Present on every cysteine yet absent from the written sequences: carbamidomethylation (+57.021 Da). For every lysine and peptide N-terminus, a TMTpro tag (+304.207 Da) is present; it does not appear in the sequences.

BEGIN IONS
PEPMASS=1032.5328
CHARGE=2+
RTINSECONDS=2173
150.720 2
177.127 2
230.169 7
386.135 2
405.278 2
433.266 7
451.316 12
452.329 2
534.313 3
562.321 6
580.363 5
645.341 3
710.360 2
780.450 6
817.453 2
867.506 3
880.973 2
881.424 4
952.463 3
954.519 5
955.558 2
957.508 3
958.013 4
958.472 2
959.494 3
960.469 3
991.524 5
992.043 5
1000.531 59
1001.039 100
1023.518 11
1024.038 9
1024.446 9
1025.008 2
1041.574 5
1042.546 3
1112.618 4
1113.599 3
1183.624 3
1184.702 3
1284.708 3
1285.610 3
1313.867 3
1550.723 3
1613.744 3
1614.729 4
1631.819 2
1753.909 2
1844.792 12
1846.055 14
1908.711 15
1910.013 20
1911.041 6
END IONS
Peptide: QEM[Oxidation]ATAASSSSLEK, almost certain
Mods: oxidation on M3
Calculated monoisotopic mass: 2063.0702 Da
Explained intensity: 20%
Precursor neutral mass: 2063.051 Da
Termini: one end was not made by the enzyme
Fragment annotation: 405.278 (a1), 433.266 (b1), 451.316 (y1), 534.313 (a2), 562.321 (b2), 580.363 (y2), 867.506 (y5), 881.424 (b5), 952.463 (b6), 1023.518 (b7), 1024.038 (p-17^2), 1041.574 (y7), 1112.618 (y8), 1284.708 (y10), 1613.744 (b13), 1631.819 (y13)

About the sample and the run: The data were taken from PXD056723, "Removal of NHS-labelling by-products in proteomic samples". Species in the dataset: Homo sapiens and Bos taurus. Conditions of this sample: strain: Expi293; material: cell line tryptic peptides; treatment: Tris quench. Digestion enzyme: trypsin. Acquisition details: instrument Orbitrap Ascend, fragmentation HCD.